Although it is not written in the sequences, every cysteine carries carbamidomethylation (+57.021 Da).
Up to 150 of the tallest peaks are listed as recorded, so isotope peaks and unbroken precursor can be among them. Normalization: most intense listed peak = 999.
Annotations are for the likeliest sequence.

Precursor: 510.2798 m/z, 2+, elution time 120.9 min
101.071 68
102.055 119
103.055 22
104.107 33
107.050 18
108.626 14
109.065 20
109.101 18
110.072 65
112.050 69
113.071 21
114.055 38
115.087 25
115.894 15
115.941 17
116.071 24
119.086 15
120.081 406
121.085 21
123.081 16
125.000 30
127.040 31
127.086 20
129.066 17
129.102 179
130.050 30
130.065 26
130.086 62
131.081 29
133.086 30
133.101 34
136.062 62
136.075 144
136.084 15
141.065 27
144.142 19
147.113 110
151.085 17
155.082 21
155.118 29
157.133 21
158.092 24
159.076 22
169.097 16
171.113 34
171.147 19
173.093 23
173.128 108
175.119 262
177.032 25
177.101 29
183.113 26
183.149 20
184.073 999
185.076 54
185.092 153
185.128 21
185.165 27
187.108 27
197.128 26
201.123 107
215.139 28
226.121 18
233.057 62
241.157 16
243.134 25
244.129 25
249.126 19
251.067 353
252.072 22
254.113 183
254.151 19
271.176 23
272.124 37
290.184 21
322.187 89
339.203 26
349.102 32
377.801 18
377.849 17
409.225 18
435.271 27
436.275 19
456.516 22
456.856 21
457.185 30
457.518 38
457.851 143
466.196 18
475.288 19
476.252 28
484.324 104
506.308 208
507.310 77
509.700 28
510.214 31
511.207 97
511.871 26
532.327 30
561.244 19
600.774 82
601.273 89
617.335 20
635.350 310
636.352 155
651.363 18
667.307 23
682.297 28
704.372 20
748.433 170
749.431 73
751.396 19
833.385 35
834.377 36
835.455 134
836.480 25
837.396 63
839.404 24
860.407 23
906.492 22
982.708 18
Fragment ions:
m/z 120.081: immonium F
m/z 635.350: y5
m/z 175.119: y1
m/z 506.308: y4
m/z 254.113: b3-H2O
m/z 748.433: y6
m/z 636.352: y5 isotope
m/z 185.092: b2
m/z 102.055: immonium E
m/z 507.310: y4 isotope
m/z 749.431: y6 isotope
m/z 114.055: b1
m/z 272.124: b3
m/z 435.271: y3
m/z 244.129: a3
m/z 158.092: y1-NH3
m/z 271.176: y2-NH3
m/z 121.085: immonium F isotope
m/z 617.335: y5-H2O
Interpretation: [+42.0106]-AASLEAFIR
Probability: 99%
PTMs: acetylation on the N-terminus
Formula: C46H74N12O14
Calculated monoisotopic mass: 1018.5447 Da
Matched intensity: 31%
Bonds covered: 7 of 8
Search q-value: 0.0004
From protein: Adenosine deaminase domain-containing protein (D9Q98_002232, A0A9D4TX81)
Neutral mass: 1018.545 Da
Residues whose order the peaks leave open: F7-I8

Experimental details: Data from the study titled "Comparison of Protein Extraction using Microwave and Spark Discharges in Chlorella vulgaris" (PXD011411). The material is from Chlorella vulgaris. Recorded for this sample: material: whole cells; treatment: spark discharge; extract: pellet; time: directly processed. The proteins had been digested by trypsin. Spectra from Q Exactive, fragmentation method HCD.